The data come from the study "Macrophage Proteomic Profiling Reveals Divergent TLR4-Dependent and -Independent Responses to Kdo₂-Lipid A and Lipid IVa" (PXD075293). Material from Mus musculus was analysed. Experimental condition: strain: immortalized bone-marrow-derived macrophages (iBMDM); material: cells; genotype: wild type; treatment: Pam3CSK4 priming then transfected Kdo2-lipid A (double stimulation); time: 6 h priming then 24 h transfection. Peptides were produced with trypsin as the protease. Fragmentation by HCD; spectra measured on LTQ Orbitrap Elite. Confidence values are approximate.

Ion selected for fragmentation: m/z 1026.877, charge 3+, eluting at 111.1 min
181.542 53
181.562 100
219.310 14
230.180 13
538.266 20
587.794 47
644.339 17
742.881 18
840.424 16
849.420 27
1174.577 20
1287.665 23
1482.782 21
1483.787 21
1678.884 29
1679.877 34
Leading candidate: H[Carbamidomethyl]IADLAGNPEVILPVPAFNVINGGSHAGNK
Conf.: 20%
Close rivals: [Carbamidomethyl]-HIADLAGNPEVILPVPAFNVINGGSHAGNK 5%; HIAD[Carbamidomethyl]LAGNPEVILPVPAFNVINGGSHAGNK 5%
The peaks do not settle the modification site.
Observed mass: 3077.609 Da
Assignments, taking the likeliest candidate: {"587.794": "b11++", "1679.877": "y17 M+1", "1678.884": "y17", "849.420": "b8", "1287.665": "b12", "538.266": "b10++", "1174.577": "b11", "644.339": "b12++"}